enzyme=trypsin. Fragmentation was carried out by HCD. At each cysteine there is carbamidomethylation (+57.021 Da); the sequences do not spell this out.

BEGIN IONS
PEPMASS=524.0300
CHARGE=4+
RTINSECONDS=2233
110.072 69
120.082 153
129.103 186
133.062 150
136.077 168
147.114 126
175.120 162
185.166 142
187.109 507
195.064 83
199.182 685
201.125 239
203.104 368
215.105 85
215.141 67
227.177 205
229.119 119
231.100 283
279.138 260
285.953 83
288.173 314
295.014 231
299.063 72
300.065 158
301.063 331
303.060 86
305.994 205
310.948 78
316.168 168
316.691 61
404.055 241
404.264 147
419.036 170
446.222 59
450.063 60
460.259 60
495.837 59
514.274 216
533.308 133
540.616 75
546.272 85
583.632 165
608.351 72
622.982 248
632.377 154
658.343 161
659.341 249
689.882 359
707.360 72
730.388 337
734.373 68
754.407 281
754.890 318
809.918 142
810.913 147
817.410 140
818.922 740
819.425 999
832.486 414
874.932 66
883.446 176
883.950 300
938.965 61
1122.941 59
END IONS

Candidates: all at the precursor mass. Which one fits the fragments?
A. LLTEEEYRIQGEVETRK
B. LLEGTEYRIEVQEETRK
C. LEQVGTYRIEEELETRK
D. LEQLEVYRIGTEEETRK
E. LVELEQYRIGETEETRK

Best fit: A
Match counts for b and y ions: 14 for A, 5 for B, 3 for C, 3 for D and 3 for E.

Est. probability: 99%
Fragment matches: 819.425 = y13²⁺ isotope | 818.922 = y13²⁺ | 199.182 = a2 | 689.882 = y11²⁺ | 883.950 = y14²⁺ isotope | 754.407 = y12²⁺ | 622.982 = y15³⁺ | 227.177 = b2 | 129.103 = y1-H2O | 883.446 = y14²⁺ | 136.077 = imm Y | 316.168 = y8³⁺ | 658.343 = b11-NH3²⁺ | 632.377 = y5 | 404.264 = y3 | 809.918 = y13-H2O²⁺ | 533.308 = y4 | 147.114 = y1 | 608.351 = y10²⁺ | 874.932 = y14-NH3²⁺ | 316.691 = y5²⁺ | 460.259 = y11³⁺